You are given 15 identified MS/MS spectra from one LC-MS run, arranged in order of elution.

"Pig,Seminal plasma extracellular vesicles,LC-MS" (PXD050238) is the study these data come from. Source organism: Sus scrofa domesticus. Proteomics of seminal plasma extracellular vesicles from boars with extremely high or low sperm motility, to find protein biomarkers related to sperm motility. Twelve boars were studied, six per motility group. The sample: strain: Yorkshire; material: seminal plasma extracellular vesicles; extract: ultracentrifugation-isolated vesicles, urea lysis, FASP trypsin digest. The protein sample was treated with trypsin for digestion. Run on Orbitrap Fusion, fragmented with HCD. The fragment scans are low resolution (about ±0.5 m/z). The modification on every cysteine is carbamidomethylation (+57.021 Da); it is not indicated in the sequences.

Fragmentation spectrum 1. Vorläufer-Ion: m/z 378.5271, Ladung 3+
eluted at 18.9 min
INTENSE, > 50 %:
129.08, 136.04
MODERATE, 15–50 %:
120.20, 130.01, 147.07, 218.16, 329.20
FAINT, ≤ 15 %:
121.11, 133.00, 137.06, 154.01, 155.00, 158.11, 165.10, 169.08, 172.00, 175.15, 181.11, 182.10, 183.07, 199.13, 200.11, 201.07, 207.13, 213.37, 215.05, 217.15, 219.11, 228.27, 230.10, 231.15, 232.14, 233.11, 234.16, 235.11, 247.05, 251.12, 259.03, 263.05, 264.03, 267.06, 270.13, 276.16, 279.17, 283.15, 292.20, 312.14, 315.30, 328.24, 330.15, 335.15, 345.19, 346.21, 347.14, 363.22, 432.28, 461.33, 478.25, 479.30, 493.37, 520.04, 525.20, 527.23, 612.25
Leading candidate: KAYDYFQAK
Probability correct: 99%
Cleavages seen: 7 of 8; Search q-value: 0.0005; Protein: Na(+)/H(+) exchange regulatory cofactor NHE-RF3 (PDZK1, A0A4X1SL02); Measured neutral mass: 1132.559 Da
Peaks accounted for:
| m/z | ion |
|---|---|
| 120.20 | imm(F) |
| 129.08 | y1-H2O |
| 136.04 | imm(Y) |
| 147.07 | y1 |
| 182.10 | b2-H2O or b3^2 |
| 200.11 | b2 |
| 218.16 | y2 |
| 247.05 | y4^2 |
| 328.24 | y3-H2O |
| 345.19 | b3-H2O |
| 346.21 | y3 |
| 363.22 | b3 |
| 478.25 | b4 |
| 493.37 | y4 |

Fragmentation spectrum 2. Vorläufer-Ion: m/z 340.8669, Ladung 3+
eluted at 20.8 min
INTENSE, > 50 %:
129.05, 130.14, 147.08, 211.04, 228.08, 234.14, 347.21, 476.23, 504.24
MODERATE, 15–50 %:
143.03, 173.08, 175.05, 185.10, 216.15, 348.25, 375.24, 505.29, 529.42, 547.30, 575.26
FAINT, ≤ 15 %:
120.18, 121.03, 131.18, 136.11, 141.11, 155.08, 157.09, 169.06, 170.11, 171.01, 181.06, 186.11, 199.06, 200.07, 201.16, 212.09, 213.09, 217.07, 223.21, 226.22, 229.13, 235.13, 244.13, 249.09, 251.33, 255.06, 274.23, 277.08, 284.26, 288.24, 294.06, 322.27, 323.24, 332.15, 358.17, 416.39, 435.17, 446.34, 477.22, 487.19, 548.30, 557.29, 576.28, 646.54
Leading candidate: ARFEAVLSK
Probability correct: 99%
Cleavages seen: 7 of 8; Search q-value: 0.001; Protein: Protein Niban 2 (FAM129B, A0A0B8RSY4); Measured neutral mass: 1019.579 Da
Peaks accounted for:
| m/z | ion |
|---|---|
| 120.18 | imm(F) |
| 129.05 | y1-H2O |
| 147.08 | y1 |
| 228.08 | b2 |
| 234.14 | y2 |
| 288.24 | b5^2 |
| 347.21 | y3 |
| 358.17 | b3-NH3 |
| 375.24 | b3 |
| 446.34 | y4 |
| 504.24 | b4 |
| 505.29 | b4+i |
| 557.29 | b5-H2O |
| 575.26 | b5 |
| 576.28 | b5+i |

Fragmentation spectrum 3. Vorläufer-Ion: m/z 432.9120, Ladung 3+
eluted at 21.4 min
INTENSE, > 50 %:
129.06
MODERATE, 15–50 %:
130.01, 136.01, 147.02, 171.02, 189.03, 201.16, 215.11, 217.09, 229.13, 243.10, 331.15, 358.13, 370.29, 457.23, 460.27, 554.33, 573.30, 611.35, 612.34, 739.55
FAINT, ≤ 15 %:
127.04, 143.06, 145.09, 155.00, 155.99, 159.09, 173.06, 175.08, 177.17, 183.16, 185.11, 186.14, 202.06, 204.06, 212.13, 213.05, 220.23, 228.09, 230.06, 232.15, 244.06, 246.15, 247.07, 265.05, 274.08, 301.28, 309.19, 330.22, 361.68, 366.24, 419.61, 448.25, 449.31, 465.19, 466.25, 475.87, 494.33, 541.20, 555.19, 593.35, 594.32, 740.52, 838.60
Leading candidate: TDLEVKGPPNVK
Probability correct: 99%
Cleavages seen: 9 of 11; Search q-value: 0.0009; Protein: Basigin (BSG, A0A0B8RT65); Measured neutral mass: 1295.714 Da
Peaks accounted for:
| m/z | ion |
|---|---|
| 129.06 | y1-H2O |
| 147.02 | y1 |
| 189.03 | a2 |
| 217.09 | b2 |
| 229.13 | y2-NH3 or y4^2 |
| 246.15 | y2 |
| 330.22 | b3 |
| 370.29 | y7^2 |
| 457.23 | y4 |
| 460.27 | b9-H2O^2 |
| 554.33 | y5 |
| 555.19 | y5+i |
| 611.35 | y6 |
| 612.34 | y6+i |
| 739.55 | y7 |
| 740.52 | y7+i |
| 838.60 | y8 |

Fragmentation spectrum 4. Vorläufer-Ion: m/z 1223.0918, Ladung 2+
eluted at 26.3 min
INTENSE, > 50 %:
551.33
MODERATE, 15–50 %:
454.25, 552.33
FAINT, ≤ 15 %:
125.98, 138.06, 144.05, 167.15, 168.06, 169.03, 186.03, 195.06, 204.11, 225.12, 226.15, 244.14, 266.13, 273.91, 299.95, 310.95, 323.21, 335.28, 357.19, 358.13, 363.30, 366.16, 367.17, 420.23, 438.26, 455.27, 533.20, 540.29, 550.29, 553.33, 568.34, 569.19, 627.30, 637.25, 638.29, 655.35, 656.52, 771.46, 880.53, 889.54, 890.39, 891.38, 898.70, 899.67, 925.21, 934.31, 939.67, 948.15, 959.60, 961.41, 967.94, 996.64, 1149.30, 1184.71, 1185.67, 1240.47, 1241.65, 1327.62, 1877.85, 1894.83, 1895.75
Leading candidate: ETSLHSPSNTSTSHSQGGVPPPAGI
Probability correct: 90%
Cleavages seen: 5 of 24; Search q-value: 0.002; Protein: Synaptophysin like 1 (SYPL1, A0A8W4FCL5); Measured neutral mass: 2444.169 Da
Peaks accounted for:
| m/z | ion |
|---|---|
| 357.19 | y4 |
| 358.13 | y4+i |
| 454.25 | y5 |
| 455.27 | y5+i |
| 550.29 | b5-H2O |
| 551.33 | y6 |
| 552.33 | y6+i |
| 568.34 | b5 |
| 569.19 | b5+i |
| 655.35 | b6 |
| 656.52 | b6+i |
| 889.54 | b18-H2O^2 |
| 939.67 | y20^2 |
| 948.15 | b19^2 |
| 1894.83 | b19 |
| 1895.75 | b19+i |

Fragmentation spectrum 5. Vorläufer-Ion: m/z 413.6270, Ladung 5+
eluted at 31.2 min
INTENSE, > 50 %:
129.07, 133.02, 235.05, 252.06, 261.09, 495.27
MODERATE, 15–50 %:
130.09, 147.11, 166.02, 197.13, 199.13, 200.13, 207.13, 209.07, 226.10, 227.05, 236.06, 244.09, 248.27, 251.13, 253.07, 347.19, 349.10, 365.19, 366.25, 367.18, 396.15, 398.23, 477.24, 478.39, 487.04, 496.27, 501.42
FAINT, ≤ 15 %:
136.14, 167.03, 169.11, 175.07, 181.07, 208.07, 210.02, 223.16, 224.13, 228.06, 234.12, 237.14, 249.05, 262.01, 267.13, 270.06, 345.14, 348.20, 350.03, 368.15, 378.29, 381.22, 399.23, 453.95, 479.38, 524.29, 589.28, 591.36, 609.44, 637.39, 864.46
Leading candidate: DQLIHNLLKEEHVPHNK
Probability correct: 90%
Cleavages seen: 5 of 16; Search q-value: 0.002; Measured neutral mass: 2063.099 Da
Peaks accounted for:
| m/z | ion |
|---|---|
| 129.07 | y1-H2O |
| 147.11 | y1 |
| 226.10 | b2-H2O |
| 244.09 | b2 |
| 248.27 | y4^2 |
| 261.09 | y2 |
| 381.22 | y3-NH3 |
| 398.23 | y3 |
| 399.23 | y3+i |
| 477.24 | y4-H2O |
| 495.27 | y4 |
| 496.27 | y4+i |
| 589.28 | b5-H2O |

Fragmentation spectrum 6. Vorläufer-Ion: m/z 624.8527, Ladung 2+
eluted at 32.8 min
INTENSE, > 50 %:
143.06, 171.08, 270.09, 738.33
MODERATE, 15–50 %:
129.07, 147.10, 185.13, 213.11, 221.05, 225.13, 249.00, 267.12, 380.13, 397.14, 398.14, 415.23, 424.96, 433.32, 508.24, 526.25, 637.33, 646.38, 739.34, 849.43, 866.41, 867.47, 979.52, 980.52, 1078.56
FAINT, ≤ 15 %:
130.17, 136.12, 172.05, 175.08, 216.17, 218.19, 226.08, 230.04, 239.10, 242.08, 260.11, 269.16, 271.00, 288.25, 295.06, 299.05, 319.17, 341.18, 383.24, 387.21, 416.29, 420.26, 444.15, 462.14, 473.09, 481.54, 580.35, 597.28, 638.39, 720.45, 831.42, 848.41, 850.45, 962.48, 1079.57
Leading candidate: AVVLQTGFNTAK
Probability correct: 99%
Cleavages seen: 10 of 11; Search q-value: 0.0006; Measured neutral mass: 1247.691 Da
Peaks accounted for:
| m/z | ion |
|---|---|
| 129.07 | y1-H2O |
| 143.06 | a2 |
| 147.10 | y1 |
| 171.08 | b2 |
| 218.19 | y2 |
| 242.08 | a3 |
| 270.09 | b3 |
| 319.17 | y3 |
| 383.24 | b4 |
| 415.23 | y4-H2O |
| 433.32 | y4 |
| 580.35 | y5 |
| 637.33 | y6 |
| 638.39 | y6+i |
| 720.45 | y7-H2O |
| 738.33 | y7 |
| 739.34 | y7+i |
| 848.41 | y8-H2O |
| 849.43 | y8-NH3 |
| 850.45 | y8-NH3+i |
| 866.41 | y8 |
| 867.47 | y8+i |
| 962.48 | y9-NH3 |
| 979.52 | y9 |
| 980.52 | y9+i |
| 1078.56 | y10 |
| 1079.57 | y10+i |

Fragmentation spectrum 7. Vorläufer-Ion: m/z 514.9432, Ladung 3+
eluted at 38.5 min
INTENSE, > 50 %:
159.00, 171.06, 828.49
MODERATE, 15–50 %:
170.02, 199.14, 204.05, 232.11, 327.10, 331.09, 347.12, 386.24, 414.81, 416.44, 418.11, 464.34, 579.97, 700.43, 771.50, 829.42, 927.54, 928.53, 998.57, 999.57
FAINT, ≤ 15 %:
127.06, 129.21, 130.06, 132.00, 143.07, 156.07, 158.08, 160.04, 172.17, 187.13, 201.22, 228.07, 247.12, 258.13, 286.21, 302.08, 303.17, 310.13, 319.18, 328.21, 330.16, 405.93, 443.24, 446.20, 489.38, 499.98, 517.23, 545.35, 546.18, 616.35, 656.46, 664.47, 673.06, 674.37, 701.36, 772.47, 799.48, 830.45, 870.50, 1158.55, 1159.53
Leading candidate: VVWCAVGPEELRK
Probability correct: 99%
Cleavages seen: 9 of 12; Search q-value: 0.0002; Measured neutral mass: 1541.808 Da
Peaks accounted for:
| m/z | ion |
|---|---|
| 129.21 | y1-H2O |
| 130.06 | y1-NH3 |
| 159.00 | imm(W) |
| 171.06 | a2 |
| 199.14 | b2 |
| 286.21 | y2-NH3 |
| 310.13 | y8^3 |
| 386.24 | y6^2 |
| 405.93 | y7-H2O^2 |
| 414.81 | y7^2 |
| 416.44 | y3 |
| 464.34 | y8^2 |
| 499.98 | y9^2 or b9^2 |
| 545.35 | y4 |
| 579.97 | y10^2 |
| 616.35 | b5 |
| 656.46 | y5-H2O |
| 673.06 | y11^2 |
| 674.37 | y5 |
| 771.50 | y6 |
| 828.49 | y7 |
| 829.42 | y7+i |
| 927.54 | y8 |
| 928.53 | y8+i |
| 998.57 | y9 |
| 999.57 | y9+i |
| 1158.55 | y10 |
| 1159.53 | y10+i |

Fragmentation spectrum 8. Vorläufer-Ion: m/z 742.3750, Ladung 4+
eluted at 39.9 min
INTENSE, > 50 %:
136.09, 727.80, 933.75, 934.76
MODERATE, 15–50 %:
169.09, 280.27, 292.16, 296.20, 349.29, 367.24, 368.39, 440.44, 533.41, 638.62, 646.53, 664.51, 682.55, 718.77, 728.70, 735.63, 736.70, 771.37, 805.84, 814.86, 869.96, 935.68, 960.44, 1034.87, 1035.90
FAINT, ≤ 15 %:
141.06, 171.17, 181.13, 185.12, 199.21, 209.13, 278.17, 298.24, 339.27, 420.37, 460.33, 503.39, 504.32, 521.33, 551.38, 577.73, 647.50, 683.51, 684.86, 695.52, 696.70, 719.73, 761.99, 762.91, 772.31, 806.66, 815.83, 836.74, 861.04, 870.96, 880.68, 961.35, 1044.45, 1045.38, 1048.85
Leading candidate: EPSAPSIPTPAYQSSPAGGHTPTPPTPAPR
Probability correct: 90%
Cleavages seen: 12 of 29; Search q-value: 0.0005; Measured neutral mass: 2965.471 Da
Peaks accounted for:
| m/z | ion |
|---|---|
| 136.09 | imm(Y) |
| 199.21 | a2 |
| 440.44 | y4 |
| 551.38 | b6-H2O |
| 638.62 | y6 |
| 682.55 | b7 |
| 683.51 | b7+i |
| 727.80 | y15^2 |
| 735.63 | y7 |
| 736.70 | y7+i |
| 771.37 | y16^2 |
| 814.86 | y17^2 |
| 836.74 | y8 |
| 880.68 | b9 |
| 933.75 | y9 |
| 934.76 | y9+i |
| 960.44 | y19^2 |
| 1034.87 | y10 |
| 1035.90 | y10+i |
| 1044.45 | y21^2 |
| 1048.85 | b11 |

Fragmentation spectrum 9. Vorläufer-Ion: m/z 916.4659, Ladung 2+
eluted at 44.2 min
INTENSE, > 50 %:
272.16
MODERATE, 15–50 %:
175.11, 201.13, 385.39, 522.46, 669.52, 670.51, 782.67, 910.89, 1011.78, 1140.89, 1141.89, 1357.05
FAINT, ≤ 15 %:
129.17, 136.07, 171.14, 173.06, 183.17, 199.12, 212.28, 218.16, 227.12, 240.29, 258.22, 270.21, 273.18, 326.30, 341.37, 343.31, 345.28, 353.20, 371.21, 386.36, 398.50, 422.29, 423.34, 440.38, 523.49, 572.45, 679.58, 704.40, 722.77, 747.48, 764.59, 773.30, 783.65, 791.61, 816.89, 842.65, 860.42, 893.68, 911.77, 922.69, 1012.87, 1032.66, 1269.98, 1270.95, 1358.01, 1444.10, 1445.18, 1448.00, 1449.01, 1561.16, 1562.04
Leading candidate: LSSTSSEETQLFHIPR
Probability correct: 99%
Cleavages seen: 15 of 15; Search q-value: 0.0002; Measured neutral mass: 1830.917 Da
Peaks accounted for:
| m/z | ion |
|---|---|
| 175.11 | y1 |
| 183.17 | b2-H2O |
| 201.13 | b2 |
| 270.21 | b3-H2O |
| 272.16 | y2 |
| 371.21 | b4-H2O |
| 385.39 | y3 |
| 386.36 | y3+i |
| 522.46 | y4 |
| 523.49 | y4+i |
| 669.52 | y5 |
| 670.51 | y5+i |
| 722.77 | y12^2 |
| 773.30 | y13^2 |
| 782.67 | y6 |
| 783.65 | y6+i |
| 816.89 | y14^2 |
| 860.42 | y15^2 |
| 893.68 | y7-NH3 |
| 910.89 | y7 |
| 911.77 | y7+i |
| 922.69 | b9 |
| 1011.78 | y8 |
| 1012.87 | y8+i |
| 1032.66 | b10-H2O |
| 1140.89 | y9 |
| 1141.89 | y9+i |
| 1269.98 | y10 |
| 1357.05 | y11 |
| 1358.01 | y11+i |
| 1444.10 | y12 |
| 1445.18 | y12+i |
| 1448.00 | b13 |
| 1449.01 | b13+i |
| 1561.16 | b14 |

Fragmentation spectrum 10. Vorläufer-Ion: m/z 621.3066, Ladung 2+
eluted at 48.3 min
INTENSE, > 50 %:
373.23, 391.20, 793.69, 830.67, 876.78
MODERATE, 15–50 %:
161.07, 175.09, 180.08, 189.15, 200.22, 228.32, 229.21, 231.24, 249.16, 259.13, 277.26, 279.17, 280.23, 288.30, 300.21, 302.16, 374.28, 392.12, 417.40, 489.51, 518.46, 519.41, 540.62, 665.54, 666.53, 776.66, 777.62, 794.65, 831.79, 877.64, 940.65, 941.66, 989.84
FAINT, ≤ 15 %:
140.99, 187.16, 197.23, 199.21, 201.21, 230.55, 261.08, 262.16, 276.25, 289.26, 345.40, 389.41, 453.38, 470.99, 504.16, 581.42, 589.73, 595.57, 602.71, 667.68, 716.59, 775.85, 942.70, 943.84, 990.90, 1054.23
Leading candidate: GMLM(+15.99)QFTEIR
Probability correct: 99%
Cleavages seen: 8 of 9; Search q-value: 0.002; Measured neutral mass: 1240.599 Da
Peaks accounted for:
| m/z | ion |
|---|---|
| 161.07 | a2 |
| 175.09 | y1 |
| 189.15 | b2 |
| 288.30 | y2 |
| 302.16 | b3 |
| 417.40 | y3 |
| 470.99 | y7^2 |
| 518.46 | y4 |
| 665.54 | y5 |
| 793.69 | y6 |
| 794.65 | y6+i |
| 940.65 | y7 |
| 941.66 | y7+i |

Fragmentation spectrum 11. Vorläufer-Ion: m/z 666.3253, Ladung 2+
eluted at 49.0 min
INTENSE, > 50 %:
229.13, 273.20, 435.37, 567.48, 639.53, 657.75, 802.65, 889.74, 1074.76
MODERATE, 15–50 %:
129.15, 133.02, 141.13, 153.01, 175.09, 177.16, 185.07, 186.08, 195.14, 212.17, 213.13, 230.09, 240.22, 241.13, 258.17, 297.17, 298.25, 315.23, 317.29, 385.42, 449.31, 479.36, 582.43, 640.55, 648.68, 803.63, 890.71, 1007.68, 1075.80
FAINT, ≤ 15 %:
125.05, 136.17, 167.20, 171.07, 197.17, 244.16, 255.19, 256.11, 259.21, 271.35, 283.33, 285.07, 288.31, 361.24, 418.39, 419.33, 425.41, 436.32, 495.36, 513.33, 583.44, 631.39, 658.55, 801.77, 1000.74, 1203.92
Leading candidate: QEGQSYGFFLR
Probability correct: 99%
Cleavages seen: 10 of 10; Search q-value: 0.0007; Protein: Na(+)/H(+) exchange regulatory cofactor NHE-RF3 (PDZK1, A0A4X1SL02); Measured neutral mass: 1330.636 Da
Peaks accounted for:
| m/z | ion |
|---|---|
| 136.17 | imm(Y) |
| 175.09 | y1 |
| 240.22 | b2-H2O |
| 258.17 | b2 |
| 271.35 | y2-NH3 |
| 288.31 | y2 |
| 297.17 | b3-H2O |
| 315.23 | b3 |
| 418.39 | y3-NH3 |
| 425.41 | b4-H2O |
| 435.37 | y3 |
| 436.32 | y3+i |
| 513.33 | b5-NH3 |
| 582.43 | y4 |
| 639.53 | y5 |
| 640.55 | y5+i |
| 657.75 | p-H2O^2 |
| 802.65 | y6 |
| 803.63 | y6+i |
| 889.74 | y7 |
| 890.71 | y7+i |
| 1074.76 | y9 |
| 1075.80 | y9+i |
| 1203.92 | y10 |

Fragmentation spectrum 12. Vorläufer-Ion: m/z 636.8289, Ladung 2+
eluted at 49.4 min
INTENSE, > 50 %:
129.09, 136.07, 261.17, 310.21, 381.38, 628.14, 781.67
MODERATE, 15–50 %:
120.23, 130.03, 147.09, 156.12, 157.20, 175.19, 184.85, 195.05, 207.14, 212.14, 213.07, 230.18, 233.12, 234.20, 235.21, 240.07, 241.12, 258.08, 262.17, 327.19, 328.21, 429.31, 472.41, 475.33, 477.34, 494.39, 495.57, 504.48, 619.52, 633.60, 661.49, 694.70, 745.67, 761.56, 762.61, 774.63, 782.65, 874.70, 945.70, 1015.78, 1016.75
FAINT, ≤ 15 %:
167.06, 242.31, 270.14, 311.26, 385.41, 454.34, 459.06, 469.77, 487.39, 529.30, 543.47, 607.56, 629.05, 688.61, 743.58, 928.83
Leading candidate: QESFSSILAYK
Probability correct: 99%
Cleavages seen: 9 of 10; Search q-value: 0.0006; Measured neutral mass: 1271.643 Da
Peaks accounted for:
| m/z | ion |
|---|---|
| 120.23 | imm(F) |
| 136.07 | imm(Y) |
| 147.09 | y1 |
| 230.18 | a2 |
| 258.08 | b2 |
| 310.21 | y2 |
| 327.19 | b3-H2O |
| 328.21 | b3-NH3 |
| 381.38 | y3 |
| 475.33 | b4-NH3 |
| 477.34 | y4-NH3 |
| 494.39 | y4 |
| 495.57 | y4+i |
| 607.56 | y5 |
| 628.14 | p-H2O^2 |
| 694.70 | y6 |
| 761.56 | b7-H2O |
| 762.61 | b7-H2O+i |
| 781.67 | y7 |
| 782.65 | y7+i |
| 874.70 | b8-H2O |
| 928.83 | y8 |
| 945.70 | b9-H2O |
| 1015.78 | y9 |
| 1016.75 | y9+i |

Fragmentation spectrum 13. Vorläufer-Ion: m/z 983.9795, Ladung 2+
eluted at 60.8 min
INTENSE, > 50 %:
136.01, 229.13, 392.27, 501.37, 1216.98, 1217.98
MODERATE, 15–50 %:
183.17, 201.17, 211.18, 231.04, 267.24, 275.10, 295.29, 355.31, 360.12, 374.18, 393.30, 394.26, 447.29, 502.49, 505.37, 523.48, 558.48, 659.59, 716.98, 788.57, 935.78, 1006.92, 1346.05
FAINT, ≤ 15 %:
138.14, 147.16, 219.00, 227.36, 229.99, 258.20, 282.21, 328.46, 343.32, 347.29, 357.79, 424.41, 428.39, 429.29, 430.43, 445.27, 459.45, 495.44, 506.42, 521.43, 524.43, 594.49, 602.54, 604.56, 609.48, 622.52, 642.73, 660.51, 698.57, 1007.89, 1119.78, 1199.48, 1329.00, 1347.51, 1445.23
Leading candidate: EVYMVEPLAFEGTPEQK
Probability correct: 99%
Cleavages seen: 13 of 16; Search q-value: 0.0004; Measured neutral mass: 1965.944 Da
Peaks accounted for:
| m/z | ion |
|---|---|
| 136.01 | imm(Y) |
| 147.16 | y1 |
| 201.17 | a2 |
| 211.18 | b2-H2O |
| 229.13 | b2 |
| 374.18 | b3-H2O |
| 392.27 | b3 |
| 393.30 | b3+i |
| 495.44 | a4 |
| 501.37 | y4 |
| 502.49 | y4+i |
| 505.37 | b4-H2O |
| 506.42 | b4-H2O+i |
| 523.48 | b4 |
| 524.43 | b4+i |
| 594.49 | a5 |
| 602.54 | y5 |
| 604.56 | b5-H2O |
| 622.52 | b5 |
| 659.59 | y6 |
| 660.51 | y6+i |
| 788.57 | y7 |
| 935.78 | y8 |
| 1006.92 | y9 |
| 1119.78 | y10 |
| 1216.98 | y11 |
| 1217.98 | y11+i |
| 1346.05 | y12 |

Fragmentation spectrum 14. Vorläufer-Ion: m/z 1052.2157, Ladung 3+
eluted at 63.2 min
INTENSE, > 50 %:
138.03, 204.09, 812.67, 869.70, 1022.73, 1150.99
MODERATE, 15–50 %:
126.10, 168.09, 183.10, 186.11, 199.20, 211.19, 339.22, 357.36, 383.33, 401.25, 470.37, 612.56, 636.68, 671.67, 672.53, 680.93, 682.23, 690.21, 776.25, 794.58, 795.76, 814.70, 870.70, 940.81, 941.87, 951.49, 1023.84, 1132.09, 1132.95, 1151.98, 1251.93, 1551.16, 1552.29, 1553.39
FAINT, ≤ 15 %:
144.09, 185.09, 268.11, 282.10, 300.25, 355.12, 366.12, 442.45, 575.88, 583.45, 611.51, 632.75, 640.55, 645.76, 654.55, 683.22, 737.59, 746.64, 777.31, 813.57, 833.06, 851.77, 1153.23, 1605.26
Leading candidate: GDSSQHTVPLPTSALLPSDTPIAPTPEQIGK
Probability correct: 99%
Cleavages seen: 12 of 30; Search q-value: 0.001; Measured neutral mass: 3153.625 Da
Peaks accounted for:
| m/z | ion |
|---|---|
| 357.36 | b7^2 |
| 612.56 | b6 |
| 654.55 | b13^2 or y6-NH3 |
| 671.67 | y6 |
| 672.53 | y6+i |
| 690.21 | b14^2 |
| 737.59 | b15-H2O^2 |
| 746.64 | b15^2 |
| 776.25 | y15^2 |
| 812.67 | b8 |
| 813.57 | b8+i |
| 851.77 | b17^2 or y8-H2O |
| 869.70 | y8 |
| 870.70 | y8+i |
| 940.81 | y9 |
| 941.87 | y9+i |
| 1022.73 | b10 |
| 1023.84 | b10+i |
| 1132.95 | y11-H2O |
| 1150.99 | y11 |
| 1151.98 | y11+i |
| 1251.93 | y12 |
| 1551.16 | y15 |
| 1552.29 | y15+i |

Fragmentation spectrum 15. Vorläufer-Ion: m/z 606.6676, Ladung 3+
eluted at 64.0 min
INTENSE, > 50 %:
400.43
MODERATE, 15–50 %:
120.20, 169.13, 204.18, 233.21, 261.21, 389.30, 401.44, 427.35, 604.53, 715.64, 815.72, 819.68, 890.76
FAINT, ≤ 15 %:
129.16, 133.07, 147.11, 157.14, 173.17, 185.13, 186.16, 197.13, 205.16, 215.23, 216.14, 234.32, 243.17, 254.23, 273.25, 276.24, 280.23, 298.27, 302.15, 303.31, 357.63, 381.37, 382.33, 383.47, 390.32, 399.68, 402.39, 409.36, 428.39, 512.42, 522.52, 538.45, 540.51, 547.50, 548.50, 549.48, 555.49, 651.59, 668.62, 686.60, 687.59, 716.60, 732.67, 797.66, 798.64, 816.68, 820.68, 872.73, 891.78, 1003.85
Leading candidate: LFQPSIELASQGFPVGK
Probability correct: 99%
Cleavages seen: 13 of 16; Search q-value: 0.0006; Measured neutral mass: 1816.981 Da
Peaks accounted for:
| m/z | ion |
|---|---|
| 120.20 | imm(F) |
| 129.16 | y1-H2O |
| 147.11 | y1 |
| 204.18 | y2 |
| 233.21 | a2 |
| 261.21 | b2 |
| 303.31 | y3 |
| 382.33 | y4-H2O |
| 389.30 | b3 |
| 400.43 | y4 |
| 401.44 | y4+i |
| 547.50 | y5 |
| 555.49 | b5-H2O |
| 604.53 | y6 |
| 668.62 | b6-H2O |
| 686.60 | b6 |
| 715.64 | y14^2 |
| 732.67 | y7 |
| 797.66 | b7-H2O |
| 815.72 | b7 |
| 816.68 | b7+i |
| 819.68 | y8 |
| 820.68 | y8+i |
| 890.76 | y9 |
| 891.78 | y9+i |
| 1003.85 | y10 |